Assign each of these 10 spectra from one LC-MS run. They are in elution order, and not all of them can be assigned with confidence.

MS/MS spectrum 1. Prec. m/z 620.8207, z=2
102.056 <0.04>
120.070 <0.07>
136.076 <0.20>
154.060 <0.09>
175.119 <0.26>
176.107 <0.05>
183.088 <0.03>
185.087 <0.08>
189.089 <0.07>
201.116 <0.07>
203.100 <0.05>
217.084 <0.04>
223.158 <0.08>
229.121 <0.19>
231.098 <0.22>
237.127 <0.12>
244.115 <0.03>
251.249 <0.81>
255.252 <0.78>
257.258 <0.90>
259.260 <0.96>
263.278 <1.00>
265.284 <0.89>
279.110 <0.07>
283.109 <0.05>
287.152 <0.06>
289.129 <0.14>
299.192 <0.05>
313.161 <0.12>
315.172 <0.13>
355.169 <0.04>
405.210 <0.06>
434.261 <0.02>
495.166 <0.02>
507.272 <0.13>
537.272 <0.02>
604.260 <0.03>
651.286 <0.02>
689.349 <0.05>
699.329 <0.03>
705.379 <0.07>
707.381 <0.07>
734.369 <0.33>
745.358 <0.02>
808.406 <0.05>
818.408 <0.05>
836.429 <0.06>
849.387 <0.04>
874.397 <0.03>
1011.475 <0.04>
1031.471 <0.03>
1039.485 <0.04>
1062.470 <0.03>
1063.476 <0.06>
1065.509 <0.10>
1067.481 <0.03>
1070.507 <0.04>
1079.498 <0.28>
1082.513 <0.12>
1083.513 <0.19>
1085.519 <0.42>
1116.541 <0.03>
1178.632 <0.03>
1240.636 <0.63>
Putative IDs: {"(tmtpro)-SDISETER": "70%", "anything else": "30%"}
Annotation: Imm-E 102.056; y1 175.119; y3 405.210; b2 507.272; y5-NH3 604.260; b4 707.381; y6 734.369; b5-H2O 818.408; b5 836.429; y7 849.387; parent 1240.636

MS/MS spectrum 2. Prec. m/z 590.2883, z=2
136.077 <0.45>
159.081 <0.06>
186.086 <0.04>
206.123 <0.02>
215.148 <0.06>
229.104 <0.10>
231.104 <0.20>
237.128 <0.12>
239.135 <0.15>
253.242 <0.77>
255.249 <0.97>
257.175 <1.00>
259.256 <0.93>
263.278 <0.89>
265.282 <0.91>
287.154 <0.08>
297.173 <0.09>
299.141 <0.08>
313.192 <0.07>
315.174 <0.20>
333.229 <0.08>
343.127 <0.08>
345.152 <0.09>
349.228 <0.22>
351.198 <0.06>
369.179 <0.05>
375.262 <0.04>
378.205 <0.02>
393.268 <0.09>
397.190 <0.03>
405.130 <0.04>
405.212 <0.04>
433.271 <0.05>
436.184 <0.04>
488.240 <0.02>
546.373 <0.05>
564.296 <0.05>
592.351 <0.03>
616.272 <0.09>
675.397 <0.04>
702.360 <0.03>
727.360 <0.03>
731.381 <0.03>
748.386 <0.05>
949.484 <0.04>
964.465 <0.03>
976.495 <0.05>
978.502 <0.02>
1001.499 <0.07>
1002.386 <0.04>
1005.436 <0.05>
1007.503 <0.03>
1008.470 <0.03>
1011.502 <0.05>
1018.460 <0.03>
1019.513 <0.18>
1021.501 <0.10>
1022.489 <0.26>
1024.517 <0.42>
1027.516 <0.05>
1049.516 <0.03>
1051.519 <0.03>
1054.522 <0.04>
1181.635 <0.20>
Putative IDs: no confident match

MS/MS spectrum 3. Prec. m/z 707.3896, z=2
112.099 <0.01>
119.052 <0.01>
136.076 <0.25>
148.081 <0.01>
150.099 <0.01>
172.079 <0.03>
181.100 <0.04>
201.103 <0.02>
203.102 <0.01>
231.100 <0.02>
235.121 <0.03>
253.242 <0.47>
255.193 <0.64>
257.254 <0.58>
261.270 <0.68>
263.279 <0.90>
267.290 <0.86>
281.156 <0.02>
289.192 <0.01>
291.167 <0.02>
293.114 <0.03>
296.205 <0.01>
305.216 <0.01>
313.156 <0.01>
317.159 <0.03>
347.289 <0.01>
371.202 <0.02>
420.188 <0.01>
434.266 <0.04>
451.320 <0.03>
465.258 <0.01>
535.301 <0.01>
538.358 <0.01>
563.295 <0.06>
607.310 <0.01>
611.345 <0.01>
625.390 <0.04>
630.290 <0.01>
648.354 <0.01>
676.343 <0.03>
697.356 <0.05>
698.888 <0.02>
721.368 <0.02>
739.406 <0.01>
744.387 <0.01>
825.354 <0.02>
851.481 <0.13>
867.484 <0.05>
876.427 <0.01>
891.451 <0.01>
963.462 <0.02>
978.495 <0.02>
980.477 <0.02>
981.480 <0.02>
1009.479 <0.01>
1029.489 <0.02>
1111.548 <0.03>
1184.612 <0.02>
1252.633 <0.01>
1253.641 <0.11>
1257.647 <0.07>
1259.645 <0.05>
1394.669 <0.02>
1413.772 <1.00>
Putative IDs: {"(tmtpro)-EEPESSK(tmtpro)": "35%", "anything else": "65%"}
Annotation: whole tag 305.216; y1 451.320; a2 535.301; y2 538.358; b2 563.295; y3 625.390; y5 851.481; b5 876.427; b6 963.462; parent 1413.772

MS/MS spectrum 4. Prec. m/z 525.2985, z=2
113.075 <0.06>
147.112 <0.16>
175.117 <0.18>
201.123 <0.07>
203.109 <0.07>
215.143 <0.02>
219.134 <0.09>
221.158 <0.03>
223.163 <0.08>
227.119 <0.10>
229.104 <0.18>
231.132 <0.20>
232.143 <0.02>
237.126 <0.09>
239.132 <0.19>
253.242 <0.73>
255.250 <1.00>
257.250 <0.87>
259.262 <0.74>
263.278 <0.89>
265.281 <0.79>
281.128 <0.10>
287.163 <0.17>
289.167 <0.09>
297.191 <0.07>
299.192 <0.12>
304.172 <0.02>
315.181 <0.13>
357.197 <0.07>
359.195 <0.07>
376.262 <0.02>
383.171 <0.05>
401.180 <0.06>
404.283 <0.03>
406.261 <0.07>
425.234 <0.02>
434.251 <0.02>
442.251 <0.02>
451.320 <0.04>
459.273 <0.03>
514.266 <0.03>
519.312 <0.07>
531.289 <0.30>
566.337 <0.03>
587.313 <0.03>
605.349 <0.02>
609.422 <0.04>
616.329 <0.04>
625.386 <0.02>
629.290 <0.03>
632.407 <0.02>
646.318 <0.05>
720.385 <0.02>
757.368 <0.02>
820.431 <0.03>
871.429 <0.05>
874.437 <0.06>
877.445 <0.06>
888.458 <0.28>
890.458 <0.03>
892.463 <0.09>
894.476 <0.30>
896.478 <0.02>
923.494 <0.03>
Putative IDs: unidentified

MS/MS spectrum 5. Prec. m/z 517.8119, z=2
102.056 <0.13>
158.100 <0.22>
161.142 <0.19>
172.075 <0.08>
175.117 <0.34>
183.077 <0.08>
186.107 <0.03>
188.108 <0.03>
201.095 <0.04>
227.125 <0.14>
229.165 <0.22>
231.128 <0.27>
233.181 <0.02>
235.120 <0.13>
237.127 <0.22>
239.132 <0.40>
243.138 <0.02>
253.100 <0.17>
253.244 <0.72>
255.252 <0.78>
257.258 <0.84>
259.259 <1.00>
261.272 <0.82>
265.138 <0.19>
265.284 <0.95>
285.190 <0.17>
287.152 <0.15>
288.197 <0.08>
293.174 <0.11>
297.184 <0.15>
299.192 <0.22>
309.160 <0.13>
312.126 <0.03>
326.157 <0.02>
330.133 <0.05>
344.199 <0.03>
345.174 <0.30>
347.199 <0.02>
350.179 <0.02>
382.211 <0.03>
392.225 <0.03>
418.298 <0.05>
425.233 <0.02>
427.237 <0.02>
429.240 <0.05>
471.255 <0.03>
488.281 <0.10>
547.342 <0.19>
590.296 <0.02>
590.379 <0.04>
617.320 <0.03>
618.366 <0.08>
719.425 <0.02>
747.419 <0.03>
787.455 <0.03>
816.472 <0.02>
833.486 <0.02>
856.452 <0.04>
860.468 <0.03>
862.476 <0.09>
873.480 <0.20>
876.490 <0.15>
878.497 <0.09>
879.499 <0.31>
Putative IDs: unassigned

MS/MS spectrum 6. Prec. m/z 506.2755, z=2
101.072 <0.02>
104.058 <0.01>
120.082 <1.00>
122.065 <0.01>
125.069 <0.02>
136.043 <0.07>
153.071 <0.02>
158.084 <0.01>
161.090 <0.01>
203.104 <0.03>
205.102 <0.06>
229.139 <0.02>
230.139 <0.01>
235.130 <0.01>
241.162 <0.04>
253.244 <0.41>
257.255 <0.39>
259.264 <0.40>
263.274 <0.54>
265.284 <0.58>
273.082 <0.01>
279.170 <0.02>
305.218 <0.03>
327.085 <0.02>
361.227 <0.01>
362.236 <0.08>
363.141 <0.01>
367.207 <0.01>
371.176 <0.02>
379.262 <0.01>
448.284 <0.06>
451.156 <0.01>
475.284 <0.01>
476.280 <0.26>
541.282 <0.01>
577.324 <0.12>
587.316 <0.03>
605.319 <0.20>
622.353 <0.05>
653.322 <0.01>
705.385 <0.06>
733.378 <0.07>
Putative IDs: no reliable match

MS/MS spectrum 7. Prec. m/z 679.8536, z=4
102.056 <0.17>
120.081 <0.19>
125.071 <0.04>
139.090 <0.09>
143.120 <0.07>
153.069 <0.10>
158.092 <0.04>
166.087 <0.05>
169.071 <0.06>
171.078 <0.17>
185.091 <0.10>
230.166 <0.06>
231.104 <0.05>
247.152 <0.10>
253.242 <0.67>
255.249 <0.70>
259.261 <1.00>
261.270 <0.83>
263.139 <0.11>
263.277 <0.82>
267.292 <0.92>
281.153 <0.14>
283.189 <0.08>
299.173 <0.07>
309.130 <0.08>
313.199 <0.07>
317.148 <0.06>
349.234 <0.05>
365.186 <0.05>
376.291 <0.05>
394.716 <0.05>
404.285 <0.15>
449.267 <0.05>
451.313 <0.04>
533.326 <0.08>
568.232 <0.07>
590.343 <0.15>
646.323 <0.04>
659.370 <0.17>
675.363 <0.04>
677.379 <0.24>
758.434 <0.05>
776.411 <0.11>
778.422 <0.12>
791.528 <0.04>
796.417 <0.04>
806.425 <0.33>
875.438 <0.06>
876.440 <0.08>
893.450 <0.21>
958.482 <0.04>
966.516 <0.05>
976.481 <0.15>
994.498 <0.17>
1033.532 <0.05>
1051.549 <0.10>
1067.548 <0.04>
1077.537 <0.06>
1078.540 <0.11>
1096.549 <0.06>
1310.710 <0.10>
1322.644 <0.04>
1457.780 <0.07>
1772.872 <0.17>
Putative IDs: no reliable match

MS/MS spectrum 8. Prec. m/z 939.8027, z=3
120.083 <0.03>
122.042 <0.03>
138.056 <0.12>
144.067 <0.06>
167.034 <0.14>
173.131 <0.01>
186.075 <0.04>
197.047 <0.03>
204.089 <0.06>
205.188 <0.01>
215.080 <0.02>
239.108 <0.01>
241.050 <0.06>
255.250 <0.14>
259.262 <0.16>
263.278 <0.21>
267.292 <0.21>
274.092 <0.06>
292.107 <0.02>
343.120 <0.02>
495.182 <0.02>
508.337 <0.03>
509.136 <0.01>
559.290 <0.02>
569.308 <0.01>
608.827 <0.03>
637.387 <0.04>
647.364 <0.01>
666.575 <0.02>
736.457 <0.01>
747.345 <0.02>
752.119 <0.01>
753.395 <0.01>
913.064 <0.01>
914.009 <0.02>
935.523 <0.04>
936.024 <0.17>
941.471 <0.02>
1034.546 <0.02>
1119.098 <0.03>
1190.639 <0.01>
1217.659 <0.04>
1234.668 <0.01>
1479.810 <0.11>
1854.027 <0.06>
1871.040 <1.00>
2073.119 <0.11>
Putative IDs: no reliable match

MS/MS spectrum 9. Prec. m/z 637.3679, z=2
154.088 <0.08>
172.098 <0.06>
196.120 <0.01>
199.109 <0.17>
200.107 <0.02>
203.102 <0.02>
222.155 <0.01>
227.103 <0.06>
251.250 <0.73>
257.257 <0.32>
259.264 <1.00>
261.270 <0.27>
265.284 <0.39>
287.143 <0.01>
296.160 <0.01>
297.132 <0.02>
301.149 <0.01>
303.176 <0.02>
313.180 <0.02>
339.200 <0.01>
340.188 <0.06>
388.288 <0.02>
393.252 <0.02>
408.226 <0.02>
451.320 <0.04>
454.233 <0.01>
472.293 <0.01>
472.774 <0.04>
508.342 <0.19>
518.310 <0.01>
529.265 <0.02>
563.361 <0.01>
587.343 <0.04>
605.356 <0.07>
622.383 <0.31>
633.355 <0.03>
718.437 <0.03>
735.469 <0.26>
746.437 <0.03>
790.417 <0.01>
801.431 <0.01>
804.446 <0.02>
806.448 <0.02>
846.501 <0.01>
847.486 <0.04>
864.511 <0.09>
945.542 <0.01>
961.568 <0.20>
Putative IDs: unidentified

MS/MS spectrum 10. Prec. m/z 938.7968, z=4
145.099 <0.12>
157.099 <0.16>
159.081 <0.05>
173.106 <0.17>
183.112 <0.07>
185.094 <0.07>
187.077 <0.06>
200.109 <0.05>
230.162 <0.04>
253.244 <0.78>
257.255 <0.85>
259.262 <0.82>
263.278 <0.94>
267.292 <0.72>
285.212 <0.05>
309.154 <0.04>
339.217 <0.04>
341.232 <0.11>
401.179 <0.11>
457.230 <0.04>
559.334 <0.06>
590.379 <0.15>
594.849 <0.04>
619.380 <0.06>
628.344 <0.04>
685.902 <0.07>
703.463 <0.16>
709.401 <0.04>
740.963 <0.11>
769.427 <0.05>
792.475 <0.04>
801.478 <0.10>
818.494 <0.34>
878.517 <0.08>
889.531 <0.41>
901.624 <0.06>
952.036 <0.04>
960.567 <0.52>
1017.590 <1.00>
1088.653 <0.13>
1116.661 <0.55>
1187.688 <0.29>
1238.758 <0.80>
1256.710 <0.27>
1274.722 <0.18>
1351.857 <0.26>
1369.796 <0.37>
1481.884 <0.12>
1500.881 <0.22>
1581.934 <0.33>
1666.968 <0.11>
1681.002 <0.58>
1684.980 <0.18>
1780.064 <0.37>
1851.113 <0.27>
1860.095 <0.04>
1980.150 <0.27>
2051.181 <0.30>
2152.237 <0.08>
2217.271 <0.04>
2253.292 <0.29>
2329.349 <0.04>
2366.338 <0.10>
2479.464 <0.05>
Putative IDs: no peptide assigned

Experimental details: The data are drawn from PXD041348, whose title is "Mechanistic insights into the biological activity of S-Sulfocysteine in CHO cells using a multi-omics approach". Sampled organism(s): Cricetulus griseus. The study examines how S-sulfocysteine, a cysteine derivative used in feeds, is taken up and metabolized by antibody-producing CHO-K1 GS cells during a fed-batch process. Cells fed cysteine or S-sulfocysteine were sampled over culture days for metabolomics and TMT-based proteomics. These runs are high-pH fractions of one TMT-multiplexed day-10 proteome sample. Recorded for this sample: run type: fraction series; strain: CHO-K1 GS; material: cells; extract: tryptic peptides, high pH reversed-phase fraction; fraction: fraction 1. For digestion, trypsin was used. Spectrometer: timsTOF Pro.